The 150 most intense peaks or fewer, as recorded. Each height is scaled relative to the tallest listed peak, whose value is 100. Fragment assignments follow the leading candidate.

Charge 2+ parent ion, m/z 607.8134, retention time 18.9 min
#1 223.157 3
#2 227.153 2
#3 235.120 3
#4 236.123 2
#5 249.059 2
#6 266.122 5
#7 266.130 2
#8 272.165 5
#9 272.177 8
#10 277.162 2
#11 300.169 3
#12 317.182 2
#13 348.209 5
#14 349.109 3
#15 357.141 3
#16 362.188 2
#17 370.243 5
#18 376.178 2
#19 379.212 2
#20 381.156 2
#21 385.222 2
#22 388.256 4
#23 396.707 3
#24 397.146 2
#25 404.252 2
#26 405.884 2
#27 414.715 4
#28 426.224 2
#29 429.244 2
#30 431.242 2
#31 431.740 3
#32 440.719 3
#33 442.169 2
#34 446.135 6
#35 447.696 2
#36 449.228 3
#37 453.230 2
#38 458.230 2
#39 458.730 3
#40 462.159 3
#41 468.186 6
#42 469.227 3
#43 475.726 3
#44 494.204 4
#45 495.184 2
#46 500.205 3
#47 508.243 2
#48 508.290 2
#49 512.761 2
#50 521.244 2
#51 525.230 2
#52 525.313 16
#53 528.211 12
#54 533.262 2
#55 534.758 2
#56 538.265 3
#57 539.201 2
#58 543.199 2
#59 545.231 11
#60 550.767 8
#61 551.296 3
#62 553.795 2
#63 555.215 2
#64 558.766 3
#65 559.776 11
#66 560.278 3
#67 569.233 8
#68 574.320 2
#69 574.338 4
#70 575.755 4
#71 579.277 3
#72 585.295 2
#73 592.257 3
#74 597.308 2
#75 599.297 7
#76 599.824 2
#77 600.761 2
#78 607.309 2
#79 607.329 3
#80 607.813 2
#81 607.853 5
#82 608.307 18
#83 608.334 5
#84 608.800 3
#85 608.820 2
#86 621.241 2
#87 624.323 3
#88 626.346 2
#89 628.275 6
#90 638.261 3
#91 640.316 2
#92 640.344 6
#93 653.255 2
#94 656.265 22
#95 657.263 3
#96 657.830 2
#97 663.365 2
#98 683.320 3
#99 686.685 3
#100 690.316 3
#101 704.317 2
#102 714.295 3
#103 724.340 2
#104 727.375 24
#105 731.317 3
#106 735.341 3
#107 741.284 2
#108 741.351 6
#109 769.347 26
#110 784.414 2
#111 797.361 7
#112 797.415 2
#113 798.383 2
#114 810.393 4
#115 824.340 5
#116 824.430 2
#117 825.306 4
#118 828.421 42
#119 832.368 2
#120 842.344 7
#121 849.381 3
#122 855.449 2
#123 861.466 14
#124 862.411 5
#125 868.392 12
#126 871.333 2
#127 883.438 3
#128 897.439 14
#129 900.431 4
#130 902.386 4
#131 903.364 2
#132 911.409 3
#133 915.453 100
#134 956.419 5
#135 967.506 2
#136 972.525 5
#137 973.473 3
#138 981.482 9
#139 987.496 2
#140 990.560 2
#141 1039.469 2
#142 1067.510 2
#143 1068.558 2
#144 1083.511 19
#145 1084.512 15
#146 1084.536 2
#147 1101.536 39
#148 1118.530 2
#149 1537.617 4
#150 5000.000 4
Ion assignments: 388.256 -> y3 +QIK; 525.313 -> y4 +H; 640.344 -> y5 +D; 727.375 -> y6 +S; 828.421 -> y7 +T; 414.715 -> y7^2+; 915.453 -> y8 +S; 458.230 -> y8^2+; 1101.536 -> y9 +W; 300.169 -> b2 +IW; 690.316 -> b6; 534.758 -> b9^2+ +HQI; 370.243 -> y3-H2O; 508.290 -> y4-NH3; 897.439 -> y8-H2O; 449.228 -> y8-H2O^2+; 1083.511 -> y9-H2O; 272.177 -> a2; 599.297 -> prec-NH3^2+; 607.813 -> prec^2+; 468.186 -> internal SDHQ; 1084.512 -> y9-H2O M+1
Candidate sequences:
#1 IWSTSDHQIK: 0.99
Modifications: none
Formula: C54H83N15O17
Monoisotopic mass: 1213.6091 Da
Explained intensity: 40%
Cleavages seen: 8 of 9
Measured neutral mass: 1213.612 Da
Residues whose order the peaks leave open: Q8-I9

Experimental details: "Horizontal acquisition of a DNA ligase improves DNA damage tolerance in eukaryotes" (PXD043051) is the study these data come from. The sample derives from Adineta vaga. Experimental condition: material: whole animal soluble protein extract. Cleavage enzyme: trypsin. MS used: timsTOF Pro.